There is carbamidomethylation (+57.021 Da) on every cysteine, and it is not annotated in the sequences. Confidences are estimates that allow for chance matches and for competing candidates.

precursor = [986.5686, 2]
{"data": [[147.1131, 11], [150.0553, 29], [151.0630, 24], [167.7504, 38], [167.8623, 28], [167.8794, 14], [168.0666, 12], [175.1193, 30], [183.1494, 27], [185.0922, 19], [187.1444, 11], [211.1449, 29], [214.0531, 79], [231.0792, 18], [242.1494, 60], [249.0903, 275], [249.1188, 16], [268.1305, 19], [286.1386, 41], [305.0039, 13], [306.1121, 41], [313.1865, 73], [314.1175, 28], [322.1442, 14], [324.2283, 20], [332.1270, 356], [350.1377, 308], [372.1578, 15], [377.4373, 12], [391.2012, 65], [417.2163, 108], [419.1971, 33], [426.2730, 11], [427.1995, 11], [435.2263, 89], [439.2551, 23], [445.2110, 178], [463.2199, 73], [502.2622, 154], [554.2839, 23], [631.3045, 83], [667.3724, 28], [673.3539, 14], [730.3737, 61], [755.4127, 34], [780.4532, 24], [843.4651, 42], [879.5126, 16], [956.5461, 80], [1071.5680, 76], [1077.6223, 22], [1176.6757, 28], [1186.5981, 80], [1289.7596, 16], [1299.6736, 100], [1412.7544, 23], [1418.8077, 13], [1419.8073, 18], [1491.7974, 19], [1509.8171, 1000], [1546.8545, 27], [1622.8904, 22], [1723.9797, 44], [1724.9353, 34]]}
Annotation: 147.1131 (y1 +K) | 1077.6223 (y9) | 1176.6757 (y10 +V) | 1289.7596 (y11 +I) | 1418.8077 (y12 +E) | 1546.8545 (y13 +Q) | 242.1494 (b2 +LQ) | 313.1865 (b3 +A) | 426.2730 (b4 +I) | 1419.8073 (y12 iso1)
Matches:
  LQAIQEIVYTHFLGLVK [90%]
Mods: none; Formula: C94H150N22O24; Error: +1.7 ppm; Intensity explained: 6%; Cleavages seen: 8 of 16; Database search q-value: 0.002; Precursor neutral mass: 1971.123 Da

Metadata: The protein sample was treated with trypsin for digestion. Instrument used: Q Exactive HF-X. Fragmentation used: HCD.